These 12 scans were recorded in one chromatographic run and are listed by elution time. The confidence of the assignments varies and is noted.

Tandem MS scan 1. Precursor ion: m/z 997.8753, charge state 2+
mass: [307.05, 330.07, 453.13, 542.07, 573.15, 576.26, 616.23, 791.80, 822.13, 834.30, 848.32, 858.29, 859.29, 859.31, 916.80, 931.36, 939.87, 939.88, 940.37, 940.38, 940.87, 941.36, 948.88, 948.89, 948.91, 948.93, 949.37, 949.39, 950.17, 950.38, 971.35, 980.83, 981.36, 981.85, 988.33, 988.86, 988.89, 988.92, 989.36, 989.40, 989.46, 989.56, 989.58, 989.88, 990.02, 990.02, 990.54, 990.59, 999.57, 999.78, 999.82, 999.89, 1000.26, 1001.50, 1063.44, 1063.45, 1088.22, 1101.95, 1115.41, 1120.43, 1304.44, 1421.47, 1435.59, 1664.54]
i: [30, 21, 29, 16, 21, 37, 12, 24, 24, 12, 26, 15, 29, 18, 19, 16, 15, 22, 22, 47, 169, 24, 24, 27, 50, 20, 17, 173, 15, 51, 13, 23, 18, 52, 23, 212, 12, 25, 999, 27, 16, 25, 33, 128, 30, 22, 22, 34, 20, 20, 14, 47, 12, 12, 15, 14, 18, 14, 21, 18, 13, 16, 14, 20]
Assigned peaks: 576.26: y5, 616.23: b6, 848.32: y14++, 858.29: y7, 948.88: prec-H3PO4++, 988.86: prec-H2O++, 989.36: prec-NH3++, 1120.43: b10-NH3, 1304.44: b11
Assignment: QNGSNDSDRYS(ph)DNEEGK
ID confidence: medium
Not ruled out: QNGSNDSDRY(ph)SDNEEGK (very low); QNGSNDS(ph)DRYSDNEEGK (very low)

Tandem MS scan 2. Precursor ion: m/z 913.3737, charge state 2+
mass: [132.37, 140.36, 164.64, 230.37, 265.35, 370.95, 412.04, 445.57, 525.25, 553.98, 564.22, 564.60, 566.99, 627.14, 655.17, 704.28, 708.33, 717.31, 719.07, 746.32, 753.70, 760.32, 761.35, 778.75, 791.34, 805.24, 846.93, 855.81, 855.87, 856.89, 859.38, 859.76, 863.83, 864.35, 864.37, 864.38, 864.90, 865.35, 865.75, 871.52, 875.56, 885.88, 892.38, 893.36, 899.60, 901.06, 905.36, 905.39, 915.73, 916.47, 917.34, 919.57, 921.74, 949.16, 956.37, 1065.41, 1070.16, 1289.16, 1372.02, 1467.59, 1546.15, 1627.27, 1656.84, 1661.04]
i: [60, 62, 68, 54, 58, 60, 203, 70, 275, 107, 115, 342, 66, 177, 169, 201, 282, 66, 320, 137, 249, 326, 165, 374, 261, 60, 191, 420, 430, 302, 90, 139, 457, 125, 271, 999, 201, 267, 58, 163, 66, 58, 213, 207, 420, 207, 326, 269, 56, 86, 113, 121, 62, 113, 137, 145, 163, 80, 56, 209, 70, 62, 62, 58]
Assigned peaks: 525.25: b5-H3PO4, 761.35: y7, 791.34: b16-H3PO4++, 855.87: y16++, 864.38: prec-H3PO4++, 893.36: b8, 1065.41: b10, 1467.59: y14
Assignment: DSRPS(ph)QAAGDNQGDEAK
ID confidence: fairly high
Not ruled out: DS(ph)RPSQAAGDNQGDEAK (very low)

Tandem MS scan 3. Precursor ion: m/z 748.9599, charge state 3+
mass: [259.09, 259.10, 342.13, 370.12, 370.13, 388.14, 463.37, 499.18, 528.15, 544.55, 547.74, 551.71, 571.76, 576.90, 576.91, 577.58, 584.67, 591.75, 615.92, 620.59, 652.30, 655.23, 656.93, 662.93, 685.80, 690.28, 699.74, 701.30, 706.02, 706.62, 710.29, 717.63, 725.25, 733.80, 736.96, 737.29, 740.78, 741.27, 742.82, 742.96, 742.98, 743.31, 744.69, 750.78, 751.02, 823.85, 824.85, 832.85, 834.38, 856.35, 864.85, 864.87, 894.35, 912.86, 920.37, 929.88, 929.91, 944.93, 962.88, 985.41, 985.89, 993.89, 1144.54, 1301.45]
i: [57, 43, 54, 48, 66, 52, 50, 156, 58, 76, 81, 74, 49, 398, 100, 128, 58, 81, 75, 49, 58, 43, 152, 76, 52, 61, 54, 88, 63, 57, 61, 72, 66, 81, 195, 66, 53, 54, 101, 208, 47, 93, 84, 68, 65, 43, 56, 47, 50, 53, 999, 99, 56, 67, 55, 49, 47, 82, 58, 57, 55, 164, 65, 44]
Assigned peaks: 259.09: b2, 370.12: b3-H2O, 388.14: b3, 547.74: y8++, 662.93: y16+++, 733.80: y12-H2O++, 742.96: prec-H2O+++, 832.85: y14-CH4SO++, 864.85: y14++, 894.35: y6, 920.37: y15-H2O++, 993.89: y16++
Assignment: EEEEPM(ox)DTSSVTHTEHY(ph)K
ID confidence: fairly high

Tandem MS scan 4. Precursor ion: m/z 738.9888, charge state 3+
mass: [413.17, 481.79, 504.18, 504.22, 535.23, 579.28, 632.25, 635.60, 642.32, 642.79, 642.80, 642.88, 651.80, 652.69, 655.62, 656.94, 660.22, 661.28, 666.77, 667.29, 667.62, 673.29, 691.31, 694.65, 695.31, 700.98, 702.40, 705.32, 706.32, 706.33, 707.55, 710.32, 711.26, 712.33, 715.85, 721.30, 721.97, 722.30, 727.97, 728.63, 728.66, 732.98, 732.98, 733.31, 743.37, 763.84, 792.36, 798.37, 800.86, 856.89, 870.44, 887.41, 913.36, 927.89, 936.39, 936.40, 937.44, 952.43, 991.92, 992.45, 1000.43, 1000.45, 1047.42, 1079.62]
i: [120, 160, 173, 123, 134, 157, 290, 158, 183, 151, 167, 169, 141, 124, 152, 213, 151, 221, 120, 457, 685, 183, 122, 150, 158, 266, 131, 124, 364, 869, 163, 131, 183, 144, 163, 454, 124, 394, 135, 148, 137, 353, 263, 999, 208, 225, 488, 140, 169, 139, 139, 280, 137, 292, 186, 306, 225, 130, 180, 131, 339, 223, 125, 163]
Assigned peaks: 504.18: b4, 535.23: y9++, 632.25: b5, 642.32: y11++, 642.79: b11-H2O++, 651.80: b11++, 667.29: y17+++, 667.62: y17+++ iso1, 691.31: b12-H2O++, 706.33: prec-H3PO4+++, 711.26: y6-H2O, 732.98: prec-H2O+++, 733.31: prec-NH3+++, 743.37: y14-H3PO4++, 763.84: y13++, 792.36: y14++, 887.41: y16-H3PO4++, 913.36: y8, 927.89: y16-NH3++, 936.40: y16++, 991.92: y17-NH3++, 1000.43: y17++
Assignment: SQQC(cam)QGNELTRPSAS(ph)SQEK
ID confidence: low
Not ruled out: SQQC(cam)QGNELTRPSASS(ph)QEK (very low); SQQC(cam)QGNELTRPS(ph)ASSQEK (very low)

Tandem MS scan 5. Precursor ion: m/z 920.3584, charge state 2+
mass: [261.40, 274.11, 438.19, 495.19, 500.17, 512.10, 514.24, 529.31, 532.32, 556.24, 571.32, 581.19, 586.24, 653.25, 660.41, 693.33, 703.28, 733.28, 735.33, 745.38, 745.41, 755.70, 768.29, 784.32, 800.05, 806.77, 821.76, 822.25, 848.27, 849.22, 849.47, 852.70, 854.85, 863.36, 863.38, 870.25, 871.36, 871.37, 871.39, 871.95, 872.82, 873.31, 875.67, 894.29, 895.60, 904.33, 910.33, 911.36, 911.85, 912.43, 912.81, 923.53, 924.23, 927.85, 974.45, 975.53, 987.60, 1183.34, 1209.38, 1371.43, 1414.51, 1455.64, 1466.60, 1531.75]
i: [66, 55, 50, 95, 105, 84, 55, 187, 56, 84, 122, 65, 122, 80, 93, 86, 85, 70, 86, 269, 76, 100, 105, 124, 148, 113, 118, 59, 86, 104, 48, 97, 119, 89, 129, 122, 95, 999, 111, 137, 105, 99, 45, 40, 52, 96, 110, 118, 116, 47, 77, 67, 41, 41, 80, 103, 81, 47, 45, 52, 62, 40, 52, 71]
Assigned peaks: 274.11: b3, 512.10: S(ph)DND internal, 529.31: y4, 653.25: b6-H3PO4, 745.38: y6, 768.29: b7-H3PO4, 784.32: b14-H3PO4++, 871.37: prec-H3PO4++, 911.36: prec-H2O++, 911.85: prec-NH3++, 974.45: y8
Assignment: DSAYFS(ph)DNDSEPEKR
ID confidence: medium
Not ruled out: DS(ph)AYFSDNDSEPEKR (very low)

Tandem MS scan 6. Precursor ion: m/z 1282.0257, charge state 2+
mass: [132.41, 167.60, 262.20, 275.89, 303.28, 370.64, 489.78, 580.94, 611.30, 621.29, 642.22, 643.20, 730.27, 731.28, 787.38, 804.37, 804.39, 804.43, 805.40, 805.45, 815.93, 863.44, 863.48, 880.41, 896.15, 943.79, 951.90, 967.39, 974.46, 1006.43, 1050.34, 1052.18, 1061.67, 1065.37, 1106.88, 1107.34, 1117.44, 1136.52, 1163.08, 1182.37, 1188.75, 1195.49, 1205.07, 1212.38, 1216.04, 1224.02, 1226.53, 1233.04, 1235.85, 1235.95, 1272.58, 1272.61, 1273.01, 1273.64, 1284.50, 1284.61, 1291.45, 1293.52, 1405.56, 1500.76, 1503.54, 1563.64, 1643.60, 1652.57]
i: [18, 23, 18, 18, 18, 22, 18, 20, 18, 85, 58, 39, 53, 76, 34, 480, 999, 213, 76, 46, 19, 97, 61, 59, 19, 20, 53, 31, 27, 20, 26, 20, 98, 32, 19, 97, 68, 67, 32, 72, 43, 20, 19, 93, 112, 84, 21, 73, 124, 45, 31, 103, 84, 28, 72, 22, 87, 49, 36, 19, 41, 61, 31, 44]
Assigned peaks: 730.27: b7, 804.37: y8, 951.90: y19-H2O++, 967.39: b10-H3PO4, 974.46: y10, 1065.37: b10, 1226.53: y24++, 1233.04: prec-H3PO4++, 1272.61: y13, 1273.01: prec-H2O++, 1291.45: b12, 1643.60: b16-NH3
Assignment: (pyro)-QENSSNSS(ph)PAPEPNSAVPSDGTEAK
ID confidence: fairly high

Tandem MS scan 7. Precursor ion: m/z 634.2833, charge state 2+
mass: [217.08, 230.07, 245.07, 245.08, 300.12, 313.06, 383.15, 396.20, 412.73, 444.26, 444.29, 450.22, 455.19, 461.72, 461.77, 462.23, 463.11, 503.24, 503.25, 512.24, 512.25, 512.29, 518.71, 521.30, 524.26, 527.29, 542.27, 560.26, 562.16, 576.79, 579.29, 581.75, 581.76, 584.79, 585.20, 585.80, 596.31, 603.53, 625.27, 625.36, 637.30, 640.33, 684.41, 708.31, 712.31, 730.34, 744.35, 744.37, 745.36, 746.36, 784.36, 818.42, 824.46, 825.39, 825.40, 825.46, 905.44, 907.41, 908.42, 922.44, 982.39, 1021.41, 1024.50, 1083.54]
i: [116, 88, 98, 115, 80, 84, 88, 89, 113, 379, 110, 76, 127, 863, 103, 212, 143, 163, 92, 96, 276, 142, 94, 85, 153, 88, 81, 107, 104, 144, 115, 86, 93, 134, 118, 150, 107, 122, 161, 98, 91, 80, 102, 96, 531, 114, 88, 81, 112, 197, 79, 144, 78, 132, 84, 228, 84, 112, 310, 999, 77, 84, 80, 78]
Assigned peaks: 245.08: b2, 412.73: y8-H3PO4++, 444.26: y4, 461.72: y8++, 503.24: y9-H2O++, 512.24: y9++, 527.29: y5-H3PO4, 625.27: y5, 712.31: y6, 824.46: y8-H3PO4, 825.39: y7, 922.44: y8
Assignment: DETPLST(ph)PTAR
ID confidence: high

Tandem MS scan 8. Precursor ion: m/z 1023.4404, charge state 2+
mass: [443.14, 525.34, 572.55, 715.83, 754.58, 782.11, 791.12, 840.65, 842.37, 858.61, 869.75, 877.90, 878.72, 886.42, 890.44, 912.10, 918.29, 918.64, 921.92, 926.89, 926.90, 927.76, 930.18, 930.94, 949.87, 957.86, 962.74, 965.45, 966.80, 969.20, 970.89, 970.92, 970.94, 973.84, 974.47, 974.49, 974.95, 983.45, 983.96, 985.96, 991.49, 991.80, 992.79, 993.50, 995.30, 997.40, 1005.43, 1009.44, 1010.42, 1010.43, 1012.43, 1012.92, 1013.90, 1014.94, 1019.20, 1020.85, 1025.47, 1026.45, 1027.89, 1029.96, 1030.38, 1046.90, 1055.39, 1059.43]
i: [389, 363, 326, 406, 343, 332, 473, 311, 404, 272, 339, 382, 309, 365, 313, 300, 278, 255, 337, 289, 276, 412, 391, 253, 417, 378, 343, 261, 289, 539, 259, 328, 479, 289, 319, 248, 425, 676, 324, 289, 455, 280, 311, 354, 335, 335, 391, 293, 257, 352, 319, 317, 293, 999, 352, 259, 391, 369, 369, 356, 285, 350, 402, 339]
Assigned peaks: 525.34: b5, 842.37: b15++, 886.42: b17-H3PO4++, 890.44: b8, 921.92: b18-H3PO4++, 926.89: b17-NH3++, 970.92: b18++, 974.47: prec-H3PO4++, 991.49: b9, 1014.94: prec-NH3++, 1055.39: y10
Assignment: KPVTVS(ph)PTTPTS(ph)PTEGEAS
ID confidence: medium
Not ruled out: KPVTVSPT(ph)TPTS(ph)PTEGEAS (very low); KPVTVSPTT(ph)PTS(ph)PTEGEAS (very low)

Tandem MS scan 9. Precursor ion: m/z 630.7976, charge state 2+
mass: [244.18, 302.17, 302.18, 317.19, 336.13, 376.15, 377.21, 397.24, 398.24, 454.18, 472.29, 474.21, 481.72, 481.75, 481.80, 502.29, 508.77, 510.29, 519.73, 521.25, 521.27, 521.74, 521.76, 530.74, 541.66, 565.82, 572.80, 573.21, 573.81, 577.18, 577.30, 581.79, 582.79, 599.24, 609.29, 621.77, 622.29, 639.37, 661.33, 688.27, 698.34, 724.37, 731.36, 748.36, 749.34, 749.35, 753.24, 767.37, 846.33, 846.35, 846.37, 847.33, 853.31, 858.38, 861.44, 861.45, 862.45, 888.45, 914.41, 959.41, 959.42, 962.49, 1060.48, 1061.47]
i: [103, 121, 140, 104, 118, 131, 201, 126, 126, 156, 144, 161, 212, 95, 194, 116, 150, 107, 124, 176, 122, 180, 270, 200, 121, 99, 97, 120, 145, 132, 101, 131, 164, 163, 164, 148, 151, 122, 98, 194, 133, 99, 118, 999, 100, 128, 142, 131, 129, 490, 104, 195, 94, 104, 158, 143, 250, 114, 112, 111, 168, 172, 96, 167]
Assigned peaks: 302.17: b3, 377.21: y3, 397.24: b4-H2O, 481.75: y10-H3PO4++, 502.29: b5, 521.27: y5, 521.74: y10-H2O++, 530.74: y10++, 622.29: prec-NH3++, 661.33: y7-H3PO4, 688.27: y6, 748.36: y8-H3PO4, 846.33: y8, 861.44: y9-H3PO4, 959.42: y9, 962.49: y10-H3PO4, 1060.48: y10
Assignment: SLTISAS(ph)GSTTR
ID confidence: fairly high

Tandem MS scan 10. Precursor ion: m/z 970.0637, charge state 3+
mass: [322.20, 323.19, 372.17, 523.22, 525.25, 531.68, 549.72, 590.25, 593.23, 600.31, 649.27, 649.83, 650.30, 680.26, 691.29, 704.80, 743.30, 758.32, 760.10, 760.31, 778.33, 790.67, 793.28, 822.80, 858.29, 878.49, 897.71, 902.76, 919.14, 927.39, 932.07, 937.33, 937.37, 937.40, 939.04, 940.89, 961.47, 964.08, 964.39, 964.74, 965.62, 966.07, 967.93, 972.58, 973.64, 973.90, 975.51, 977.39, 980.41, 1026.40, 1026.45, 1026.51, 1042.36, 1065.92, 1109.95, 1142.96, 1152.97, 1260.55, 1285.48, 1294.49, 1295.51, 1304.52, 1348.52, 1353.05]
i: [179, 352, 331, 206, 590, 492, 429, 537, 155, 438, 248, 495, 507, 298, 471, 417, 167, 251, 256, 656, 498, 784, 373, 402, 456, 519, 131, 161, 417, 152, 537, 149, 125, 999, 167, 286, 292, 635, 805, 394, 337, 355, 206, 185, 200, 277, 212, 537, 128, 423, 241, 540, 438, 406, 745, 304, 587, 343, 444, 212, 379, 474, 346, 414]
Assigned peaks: 649.27: y11++, 691.29: b7, 704.80: y12-H2O++, 760.31: b8-H2O, 778.33: b8, 937.40: prec-H3PO4+++, 964.39: prec-NH3+++, 1042.36: b10, 1065.92: y18++, 1152.97: y20++, 1285.48: b24-NH3++, 1295.51: y23-NH3++
Assignment: VDSSTNSSPS(ph)PQQSESLS(ph)PAHTSDFR
ID confidence: very low
Not ruled out: VDSSTNSSPSPQQSESLS(ph)PAHTS(ph)DFR (very low); VDSSTNSSPSPQQS(ph)ESLS(ph)PAHTSDFR (very low); VDSSTNSSPSPQQSES(ph)LS(ph)PAHTSDFR (very low)

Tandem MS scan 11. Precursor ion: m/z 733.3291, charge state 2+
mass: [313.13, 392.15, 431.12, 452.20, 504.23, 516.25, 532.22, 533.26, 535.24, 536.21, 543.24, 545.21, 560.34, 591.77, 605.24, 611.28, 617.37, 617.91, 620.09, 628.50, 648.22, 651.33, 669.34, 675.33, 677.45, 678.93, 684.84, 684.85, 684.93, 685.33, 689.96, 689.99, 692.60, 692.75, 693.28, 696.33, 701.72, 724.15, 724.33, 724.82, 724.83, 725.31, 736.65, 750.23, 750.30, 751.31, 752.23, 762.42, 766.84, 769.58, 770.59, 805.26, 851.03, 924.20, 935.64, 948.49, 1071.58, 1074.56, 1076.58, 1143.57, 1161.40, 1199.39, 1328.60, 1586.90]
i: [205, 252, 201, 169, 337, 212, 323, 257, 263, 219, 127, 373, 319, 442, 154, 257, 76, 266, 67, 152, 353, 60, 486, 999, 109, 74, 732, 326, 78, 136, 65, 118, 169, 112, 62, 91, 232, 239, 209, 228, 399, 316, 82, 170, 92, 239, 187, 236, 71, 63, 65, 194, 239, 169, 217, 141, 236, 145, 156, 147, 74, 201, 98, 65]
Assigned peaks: 560.34: y6, 611.28: b13-H3PO4++, 617.37: y7, 724.33: prec-H2O++, 724.82: prec-NH3++, 750.23: b6, 751.31: b7-H3PO4, 1074.56: y11, 1143.57: y12-H3PO4, 1328.60: y13
Assignment: HSS(ph)WGDVGVGGSLK
ID confidence: medium
Not ruled out: HS(ph)SWGDVGVGGSLK (very low)

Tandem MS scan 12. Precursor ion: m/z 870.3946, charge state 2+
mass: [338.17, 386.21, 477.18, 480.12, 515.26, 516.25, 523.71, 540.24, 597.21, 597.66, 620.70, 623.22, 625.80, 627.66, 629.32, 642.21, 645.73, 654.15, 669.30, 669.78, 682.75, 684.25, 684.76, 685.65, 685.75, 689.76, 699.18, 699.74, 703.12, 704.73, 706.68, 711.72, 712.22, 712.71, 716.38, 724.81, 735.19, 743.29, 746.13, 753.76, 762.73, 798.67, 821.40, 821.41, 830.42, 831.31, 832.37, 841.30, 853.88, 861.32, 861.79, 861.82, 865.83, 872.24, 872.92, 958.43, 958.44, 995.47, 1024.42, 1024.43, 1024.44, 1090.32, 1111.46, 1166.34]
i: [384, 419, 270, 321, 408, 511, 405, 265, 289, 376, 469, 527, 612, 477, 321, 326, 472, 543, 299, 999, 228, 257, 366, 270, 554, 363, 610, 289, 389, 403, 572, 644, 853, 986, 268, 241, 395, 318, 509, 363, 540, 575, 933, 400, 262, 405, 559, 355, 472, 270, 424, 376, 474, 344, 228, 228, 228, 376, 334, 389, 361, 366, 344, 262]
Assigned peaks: 516.25: y8++, 629.32: y5, 821.40: prec-H3PO4++, 1024.43: b8, 1111.46: b9
Assignment: TRNS(ph)GIWESPELDR
ID confidence: very low
Not ruled out: T(ph)RNSGIWESPELDR (very low)

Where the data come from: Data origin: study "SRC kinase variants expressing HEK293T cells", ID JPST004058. Organism: Homo sapiens. Recorded for this sample: strain: HEK293T; material: cell lysate; extract: TiO2 phosphopeptide enrichment. Enzyme used for proteolysis: trypsin.